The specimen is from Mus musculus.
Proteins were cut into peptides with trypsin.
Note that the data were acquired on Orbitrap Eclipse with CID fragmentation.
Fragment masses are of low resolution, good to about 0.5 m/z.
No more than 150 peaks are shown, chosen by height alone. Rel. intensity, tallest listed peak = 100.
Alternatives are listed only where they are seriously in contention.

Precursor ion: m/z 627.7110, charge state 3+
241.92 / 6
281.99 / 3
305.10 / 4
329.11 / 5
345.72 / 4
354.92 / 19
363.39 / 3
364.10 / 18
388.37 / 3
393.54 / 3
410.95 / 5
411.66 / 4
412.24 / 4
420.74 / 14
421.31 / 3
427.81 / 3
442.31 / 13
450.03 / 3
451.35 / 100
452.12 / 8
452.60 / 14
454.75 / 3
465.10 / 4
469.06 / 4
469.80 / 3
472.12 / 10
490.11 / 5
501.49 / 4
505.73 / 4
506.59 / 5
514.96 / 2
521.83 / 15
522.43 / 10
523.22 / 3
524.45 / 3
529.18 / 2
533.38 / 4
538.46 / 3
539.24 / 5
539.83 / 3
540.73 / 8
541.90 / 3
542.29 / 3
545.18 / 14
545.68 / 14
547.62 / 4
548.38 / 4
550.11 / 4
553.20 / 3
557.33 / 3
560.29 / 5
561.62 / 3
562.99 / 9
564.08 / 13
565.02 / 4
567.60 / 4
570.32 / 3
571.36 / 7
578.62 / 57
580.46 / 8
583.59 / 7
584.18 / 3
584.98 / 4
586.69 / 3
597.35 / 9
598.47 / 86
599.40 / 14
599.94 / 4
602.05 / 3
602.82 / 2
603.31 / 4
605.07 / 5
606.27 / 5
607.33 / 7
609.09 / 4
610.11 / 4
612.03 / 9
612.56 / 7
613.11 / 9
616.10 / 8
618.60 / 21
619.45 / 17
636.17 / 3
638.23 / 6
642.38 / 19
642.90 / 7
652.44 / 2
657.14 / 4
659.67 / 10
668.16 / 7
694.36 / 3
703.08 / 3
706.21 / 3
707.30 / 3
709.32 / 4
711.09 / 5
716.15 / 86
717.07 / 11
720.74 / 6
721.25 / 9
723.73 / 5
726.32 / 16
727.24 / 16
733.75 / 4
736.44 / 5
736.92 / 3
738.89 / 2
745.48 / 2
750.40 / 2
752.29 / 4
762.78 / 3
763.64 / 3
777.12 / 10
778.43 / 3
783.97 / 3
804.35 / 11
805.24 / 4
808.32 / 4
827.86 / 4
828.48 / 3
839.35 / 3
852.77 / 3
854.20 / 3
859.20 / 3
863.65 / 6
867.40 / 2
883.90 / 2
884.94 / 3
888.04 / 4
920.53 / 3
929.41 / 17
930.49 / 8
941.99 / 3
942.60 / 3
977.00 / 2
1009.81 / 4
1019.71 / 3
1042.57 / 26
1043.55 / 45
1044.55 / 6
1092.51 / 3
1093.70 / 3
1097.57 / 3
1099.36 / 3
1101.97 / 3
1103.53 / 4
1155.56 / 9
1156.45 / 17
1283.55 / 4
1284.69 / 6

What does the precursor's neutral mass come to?
1880.111 Da, i.e. (m/z − 1.00728) × 3.

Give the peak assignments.
451.35 is y1 +K(tmtpro), 598.47 is y2 +F, 726.32 is y3 +Q, 539.24 is b5, 929.41 is b8 +ENF, 1042.57 is b9 +L, 521.83 is b9 2+, 1155.56 is b10 +L, 578.62 is b10 2+, 642.38 is b11 2+ +Q, 716.15 is b12 2+ +F, 599.40 is y2 13C, 930.49 is b8 13C

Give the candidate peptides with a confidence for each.
ILALQENFLLQFK(tmtpro), probability 0.99

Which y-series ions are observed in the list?
y1, y2 and y3.